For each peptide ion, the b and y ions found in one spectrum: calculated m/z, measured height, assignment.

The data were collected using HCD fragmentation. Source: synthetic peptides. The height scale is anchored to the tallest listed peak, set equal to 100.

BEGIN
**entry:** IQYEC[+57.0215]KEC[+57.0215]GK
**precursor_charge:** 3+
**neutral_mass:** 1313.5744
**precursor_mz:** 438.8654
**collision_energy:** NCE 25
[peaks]
mz:147.113 int:1 (y1)
mz:204.134 int:2 (y2)
mz:242.150 int:13 (b2)
mz:247.107 int:1 (y4++)
mz:364.165 int:4 (y3)
mz:391.170 int:12 (y6++)
mz:455.691 int:5 (y7++)
mz:493.208 int:4 (y4)
mz:537.223 int:100 (y8++)
mz:601.252 int:40 (y9++)
mz:621.302 int:3 (y5)
mz:781.333 int:7 (y6)
mz:910.376 int:3 (y7)
END

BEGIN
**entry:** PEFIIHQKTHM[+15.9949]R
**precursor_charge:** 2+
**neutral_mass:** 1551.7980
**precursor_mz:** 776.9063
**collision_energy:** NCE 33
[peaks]
mz:175.119 int:14 (y1)
mz:227.103 int:53 (b2)
mz:322.154 int:5 (y2)
mz:374.171 int:100 (b3)
mz:477.240 int:11 (y7++)
mz:487.255 int:59 (b4)
mz:533.782 int:7 (y8++)
mz:560.261 int:11 (y4)
mz:590.324 int:7 (y9++)
mz:600.339 int:15 (b5)
mz:663.859 int:18 (y10++)
mz:688.356 int:15 (y5)
mz:728.380 int:5 (y11++)
mz:737.398 int:18 (b6)
mz:816.414 int:22 (y6)
mz:865.457 int:12 (b7)
mz:953.473 int:42 (y7)
mz:993.552 int:7 (b8)
mz:1066.557 int:18 (y8)
mz:1179.641 int:5 (y9)
mz:1231.658 int:1 (b10)
mz:1326.710 int:3 (y10)
END

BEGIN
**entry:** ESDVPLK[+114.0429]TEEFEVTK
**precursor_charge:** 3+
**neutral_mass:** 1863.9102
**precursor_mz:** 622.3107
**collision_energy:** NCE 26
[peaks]
mz:147.113 int:2 (y1)
mz:217.082 int:1 (b2)
mz:248.160 int:3 (y2)
mz:332.109 int:5 (b3)
mz:347.229 int:2 (y3)
mz:431.177 int:2 (b4)
mz:476.271 int:2 (y4)
mz:612.809 int:8 (y9++)
mz:623.340 int:5 (y5)
mz:669.351 int:3 (y10++)
mz:717.877 int:100 (y11++)
mz:752.383 int:11 (y6)
mz:767.412 int:5 (y12++)
mz:824.925 int:2 (y13++)
mz:868.441 int:2 (y14++)
mz:881.425 int:7 (y7)
mz:982.473 int:12 (y8)
mz:1224.611 int:2 (y9)
END

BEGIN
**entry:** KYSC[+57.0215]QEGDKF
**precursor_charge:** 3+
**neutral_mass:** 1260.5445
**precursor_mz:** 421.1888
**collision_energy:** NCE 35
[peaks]
mz:166.086 int:54 (y1)
mz:292.166 int:54 (b2)
mz:294.181 int:79 (y2)
mz:362.169 int:8 (y6++)
mz:379.198 int:50 (b3)
mz:409.208 int:17 (y3)
mz:466.230 int:100 (y4)
mz:539.228 int:25 (b4)
mz:595.272 int:25 (y5)
mz:667.287 int:8 (b5)
END